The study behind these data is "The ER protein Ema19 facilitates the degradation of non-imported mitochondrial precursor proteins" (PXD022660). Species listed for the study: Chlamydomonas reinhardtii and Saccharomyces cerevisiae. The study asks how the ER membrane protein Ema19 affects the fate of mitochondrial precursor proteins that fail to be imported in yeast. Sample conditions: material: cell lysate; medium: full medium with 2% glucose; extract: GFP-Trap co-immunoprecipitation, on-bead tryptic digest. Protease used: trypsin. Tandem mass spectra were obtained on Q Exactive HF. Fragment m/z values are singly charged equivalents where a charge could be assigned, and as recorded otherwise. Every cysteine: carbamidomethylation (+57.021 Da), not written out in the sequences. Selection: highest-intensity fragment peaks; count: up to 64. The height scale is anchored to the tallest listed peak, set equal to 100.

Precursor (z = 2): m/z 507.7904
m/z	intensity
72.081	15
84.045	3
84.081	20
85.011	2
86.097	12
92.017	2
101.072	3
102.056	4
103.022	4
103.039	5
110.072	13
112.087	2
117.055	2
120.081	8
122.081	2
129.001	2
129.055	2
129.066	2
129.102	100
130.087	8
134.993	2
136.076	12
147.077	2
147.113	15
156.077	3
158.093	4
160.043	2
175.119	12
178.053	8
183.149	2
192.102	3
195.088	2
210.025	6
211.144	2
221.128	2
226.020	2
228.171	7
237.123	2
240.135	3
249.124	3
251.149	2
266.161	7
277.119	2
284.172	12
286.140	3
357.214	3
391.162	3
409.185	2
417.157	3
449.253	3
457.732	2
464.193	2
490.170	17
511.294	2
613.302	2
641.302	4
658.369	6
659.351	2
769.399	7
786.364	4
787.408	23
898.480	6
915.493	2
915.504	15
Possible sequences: {"VKEFNLHK": "very high, 99%"}
PTMs: none; Calculated mass: 1013.5658 Da; Matched intensity: 67%; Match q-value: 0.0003; Organism: Saccharomyces cerevisiae
Fragment ions:
72.08,imm(V)
84.05,imm(E-H2O)
84.08,imm(K-NH3)
86.10,imm(L/I)
102.06,imm(E)
110.07,imm(H)
120.08,imm(F)
129.10,y1-H2O
130.09,y1-NH3
147.11,y1
211.14,b2-NH3
228.17,b2
266.16,y2-H2O
284.17,y2
357.21,b3
391.16,int(EFN)
449.25,y7-H2O^2+
511.29,y4
658.37,y5
769.40,y6-H2O
787.41,y6
898.48,y7-NH3
915.50,y7